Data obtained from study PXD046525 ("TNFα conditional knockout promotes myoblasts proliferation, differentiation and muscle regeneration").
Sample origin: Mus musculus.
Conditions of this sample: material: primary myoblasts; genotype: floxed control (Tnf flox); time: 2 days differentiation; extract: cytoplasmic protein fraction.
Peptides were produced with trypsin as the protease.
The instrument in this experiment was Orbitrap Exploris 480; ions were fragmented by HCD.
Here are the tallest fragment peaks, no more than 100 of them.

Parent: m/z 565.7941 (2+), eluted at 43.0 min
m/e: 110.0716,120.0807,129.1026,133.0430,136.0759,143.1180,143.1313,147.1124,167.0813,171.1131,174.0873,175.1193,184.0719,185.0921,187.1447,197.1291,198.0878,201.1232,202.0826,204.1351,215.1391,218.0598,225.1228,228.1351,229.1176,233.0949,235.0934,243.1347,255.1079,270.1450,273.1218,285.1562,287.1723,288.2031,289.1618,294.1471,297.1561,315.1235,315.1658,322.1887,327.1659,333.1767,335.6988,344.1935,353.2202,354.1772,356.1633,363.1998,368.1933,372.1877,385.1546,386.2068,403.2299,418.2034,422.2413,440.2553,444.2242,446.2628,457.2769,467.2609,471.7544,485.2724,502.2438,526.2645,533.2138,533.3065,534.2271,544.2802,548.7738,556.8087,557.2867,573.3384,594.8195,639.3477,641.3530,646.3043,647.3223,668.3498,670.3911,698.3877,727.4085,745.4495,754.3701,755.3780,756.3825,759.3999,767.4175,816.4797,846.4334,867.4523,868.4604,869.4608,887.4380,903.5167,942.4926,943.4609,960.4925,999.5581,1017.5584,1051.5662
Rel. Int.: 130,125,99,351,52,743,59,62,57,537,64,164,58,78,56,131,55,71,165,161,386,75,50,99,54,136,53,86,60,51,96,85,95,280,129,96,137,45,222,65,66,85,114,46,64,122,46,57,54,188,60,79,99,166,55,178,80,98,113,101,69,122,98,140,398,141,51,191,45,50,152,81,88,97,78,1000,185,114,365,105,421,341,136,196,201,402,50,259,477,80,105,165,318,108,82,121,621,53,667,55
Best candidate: GLNSLLDENR
Match confidence: 99%
Runners-up: none
Theoretical neutral mass: 1129.5728 Da
Precursor mass error: +0.8 ppm
Share of listed intensity explained: 25%
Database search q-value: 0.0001
Observed mass: 1129.574 Da
Peaks accounted for:
a2 143.1180
b2 171.1131
y1 175.1193
b3 285.1562
y2 289.1618
LNS-H2O internal 297.1561
LNS internal 315.1658
a4 344.1935
b4-H2O 354.1772
b4 372.1877
y3 418.2034
a5 457.2769
b5-H2O 467.2609
b5 485.2724
precursor-NH3^2 557.2867
y6 759.3999
y7 846.4334
Likely interfering peptide: EMIDIYSTR/2 at m/z 564.28, with y3 363.1998, y4 526.2645, y5 639.3477, y6 754.3701, y7 867.4523